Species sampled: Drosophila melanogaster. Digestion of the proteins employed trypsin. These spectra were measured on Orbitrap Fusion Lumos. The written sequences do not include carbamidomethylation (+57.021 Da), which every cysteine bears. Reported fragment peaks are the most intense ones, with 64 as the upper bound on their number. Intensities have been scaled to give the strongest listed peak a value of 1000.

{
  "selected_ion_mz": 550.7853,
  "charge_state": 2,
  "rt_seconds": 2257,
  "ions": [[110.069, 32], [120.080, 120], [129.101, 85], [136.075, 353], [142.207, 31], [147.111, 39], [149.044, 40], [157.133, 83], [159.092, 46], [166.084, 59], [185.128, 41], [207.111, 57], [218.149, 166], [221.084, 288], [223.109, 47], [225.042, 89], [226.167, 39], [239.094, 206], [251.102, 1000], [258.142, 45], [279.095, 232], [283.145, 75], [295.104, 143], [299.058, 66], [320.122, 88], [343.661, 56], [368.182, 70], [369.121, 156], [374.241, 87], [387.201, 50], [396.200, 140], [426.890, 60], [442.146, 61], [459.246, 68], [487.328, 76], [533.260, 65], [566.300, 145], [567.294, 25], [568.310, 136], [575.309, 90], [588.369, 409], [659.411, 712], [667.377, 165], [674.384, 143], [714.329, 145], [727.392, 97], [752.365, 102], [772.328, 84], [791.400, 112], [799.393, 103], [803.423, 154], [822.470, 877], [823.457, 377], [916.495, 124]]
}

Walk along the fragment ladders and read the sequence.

In neutral form, the 2+ precursor at m/z 550.7853 has a mass of 1099.556 Da.

The y ions, taken from the C-terminus, build up from water plus a proton (19.018):
y1 147.111: +128.093 = K
y2 218.149: +71.038 = A
y(n) 374.241: +156.092 = tentatively R, or G + V, order unknown
y(n) 487.328: +113.087 = L/I
y(n) 588.369: +101.041 = T
y(n) 659.411: +71.042 = A
y(n) 822.470: +163.059 = Y
Step from the final y ion to the whole peptide (MH+): 278.09 = tentatively D + Y, or F + M, or M + M(+15.99), order unknown

Result: [gap 278.09]YATL[gap 156.092]AK, incomplete where a mass is shown. Each L may be isoleucine.

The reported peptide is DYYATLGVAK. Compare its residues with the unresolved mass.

278.09: DY, 278.090 by calculation
156.092: GV, 156.090 by calculation
Peptide mass: 1099.555 Da (calculated).

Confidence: 99%
Peak assignments:
- 129.101: y(1)-H2O
- 136.075: immonium Y
- 147.111: y(1)
- 218.149: y(2)
- 251.102: a(2)
- 279.095: b(2)
- 374.241: y(4)
- 487.328: y(5)
- 588.369: y(6)
- 659.411: y(7)
- 822.470: y(8)